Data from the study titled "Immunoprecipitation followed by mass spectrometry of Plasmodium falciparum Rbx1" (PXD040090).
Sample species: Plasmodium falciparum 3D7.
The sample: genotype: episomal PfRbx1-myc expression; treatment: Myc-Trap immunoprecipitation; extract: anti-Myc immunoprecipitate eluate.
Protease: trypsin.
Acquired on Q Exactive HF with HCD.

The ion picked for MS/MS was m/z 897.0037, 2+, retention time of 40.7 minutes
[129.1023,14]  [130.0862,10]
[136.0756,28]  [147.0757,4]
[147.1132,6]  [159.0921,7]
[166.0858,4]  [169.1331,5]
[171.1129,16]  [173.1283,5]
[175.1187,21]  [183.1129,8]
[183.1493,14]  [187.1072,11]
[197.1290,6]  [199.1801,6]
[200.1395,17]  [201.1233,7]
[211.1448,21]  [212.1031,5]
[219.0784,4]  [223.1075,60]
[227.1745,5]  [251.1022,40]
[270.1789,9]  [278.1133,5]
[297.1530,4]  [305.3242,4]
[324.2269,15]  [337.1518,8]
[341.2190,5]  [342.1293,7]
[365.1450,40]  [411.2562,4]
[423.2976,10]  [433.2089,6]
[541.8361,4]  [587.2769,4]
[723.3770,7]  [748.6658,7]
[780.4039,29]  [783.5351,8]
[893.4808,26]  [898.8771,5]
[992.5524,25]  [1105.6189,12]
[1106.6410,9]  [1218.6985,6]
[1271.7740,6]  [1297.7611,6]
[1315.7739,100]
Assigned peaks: 175.1187 [y1+], 723.3770 [y7+], 780.4039 [y8+], 893.4808 [y9+], 992.5524 [y10+], 1315.7739 [y13+], 251.1022 [b2+], 365.1450 [b3+], 1297.7611 [y13-H2O+], 223.1075 [a2+], 337.1518 [a3+], 171.1129 [internal LG], 183.1493 [internal IP-CO], 199.1801 [internal LL-CO], 211.1448 [internal IP], 227.1745 [internal LL], 270.1789 [internal VLG], 278.1133 [internal YN], 324.2269 [internal IPL], 423.2976 [internal PLLV], 136.0756 [immonium Y]
Peptide call: SYNIPLLVLGGGGYTIR (99%)
Mods: none; Formula: C83H133N21O23; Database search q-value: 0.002; Protein: Histone deacetylase (PF3D7_0925700, Q7K6A1); Neutral mass: 1791.993 Da; Stretches of unproven order: S1-Y2, P5-L7, G11-I16